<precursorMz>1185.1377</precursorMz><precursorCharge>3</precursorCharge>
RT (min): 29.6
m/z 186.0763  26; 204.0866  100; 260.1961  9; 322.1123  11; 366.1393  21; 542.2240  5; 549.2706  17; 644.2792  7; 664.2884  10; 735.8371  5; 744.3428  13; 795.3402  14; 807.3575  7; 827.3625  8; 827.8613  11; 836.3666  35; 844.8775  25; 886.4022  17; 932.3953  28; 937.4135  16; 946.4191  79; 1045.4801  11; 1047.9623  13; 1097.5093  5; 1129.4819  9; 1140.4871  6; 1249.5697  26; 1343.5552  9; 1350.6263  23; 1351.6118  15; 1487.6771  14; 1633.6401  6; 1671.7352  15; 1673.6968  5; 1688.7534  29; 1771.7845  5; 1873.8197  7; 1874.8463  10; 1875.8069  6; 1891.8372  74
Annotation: y2 +IK = 260.1961 | y4 +C[Carbamidomethyl]E = 549.2706 | y6 +MD = 795.3402 | y7 +H = 932.3953 | y8 +L = 1045.4801 | y10 +GF = 1249.5697 | y11 +T = 1350.6263 | y12 +H = 1487.6771 | y12^2 = 744.3428 | b6 = 644.2792 | b10 = 1140.4871 | b3-NH3 = 322.1123 | HexNAc-H2O = 186.0763 | HexNAc = 204.0866 | HexHexNAc = 366.1393 | Y0^2 = 844.8775 | Y1^2 = 946.4191 | Y2^2 = 1047.9623 | Y0 = 1688.7534 | Y1 = 1891.8372
ID: SN[Glycan:HexNAc2Hex9]HTGFLHMDC[Carbamidomethyl]EIK (90%)
Chemical formula: C141H225N23O78S2
Calculated monoisotopic mass: 3552.3788 Da
Precursor mass error: +3.5 ppm
Matched intensity: 73%
Cleavages seen: 8 of 13
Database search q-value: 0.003
Protein: Inactive rhomboid protein 2 (RHBDF2, Q6PJF5)
Taxon: Homo sapiens
Precursor neutral mass: 3552.391 Da

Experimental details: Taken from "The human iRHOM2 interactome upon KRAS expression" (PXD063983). The specimen is from Homo sapiens. Sample details: material: cells (anti-HA immunoprecipitate); genotype: HA-iRhom2 wild type; treatment: GFP control; medium: DMEM high glucose with 10% FBS; extract: anti-HA pull-down, on-bead tryptic digest. The protease used was trypsin. Spectra were recorded on Q Exactive using HCD fragmentation.